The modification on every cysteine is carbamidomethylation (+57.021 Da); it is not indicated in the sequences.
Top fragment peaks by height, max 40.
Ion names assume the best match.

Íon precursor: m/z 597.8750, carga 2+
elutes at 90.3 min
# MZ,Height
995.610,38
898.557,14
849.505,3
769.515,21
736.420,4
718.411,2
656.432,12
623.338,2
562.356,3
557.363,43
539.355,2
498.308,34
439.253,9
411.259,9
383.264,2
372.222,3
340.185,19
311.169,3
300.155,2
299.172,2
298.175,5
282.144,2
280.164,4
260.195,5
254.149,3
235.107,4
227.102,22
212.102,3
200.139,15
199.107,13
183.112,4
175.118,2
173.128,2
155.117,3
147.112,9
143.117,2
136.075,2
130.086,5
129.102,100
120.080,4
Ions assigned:
  147.112 y1 +K
  260.195 y2 +L
  557.363 y5 +PSL
  656.432 y6 +V
  769.515 y7 +L
  898.557 y8 +E
  995.610 y9 +P
  498.308 y9(2+)
  562.356 y10(2+) +K
  200.139 b2 +AK
  129.102 y1-18
  130.086 y1-17
  539.355 y5-18
  183.112 b2-17
  280.164 b3-17
  718.411 b7-17
  199.107 internal PE-28
  227.102 internal PE
  298.175 internal PSL
  340.185 internal PEL
  411.259 internal PSLL
  439.253 internal PELV
  623.338 internal PELVPS
Candidate: AKPELVPSLLK, uncertain, 50%; or AKPEIVPSLLK, uncertain, 50%
The sequence fits with Ile and with Leu.
Precursor neutral mass: 1193.735 Da

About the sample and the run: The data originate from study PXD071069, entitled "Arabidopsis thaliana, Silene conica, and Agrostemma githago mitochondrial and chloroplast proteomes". Sample details: organism: Arabidopsis thaliana; strain: Col-0; material: purified chloroplasts from rosette leaves; time: about 9 weeks after sowing; medium: potting mix, short day (10 h light); extract: PreOmics iST lysis, S-trap tryptic digest. Digestion was done with trypsin. The spectra come from Q Exactive HF, and fragmentation was by HCD.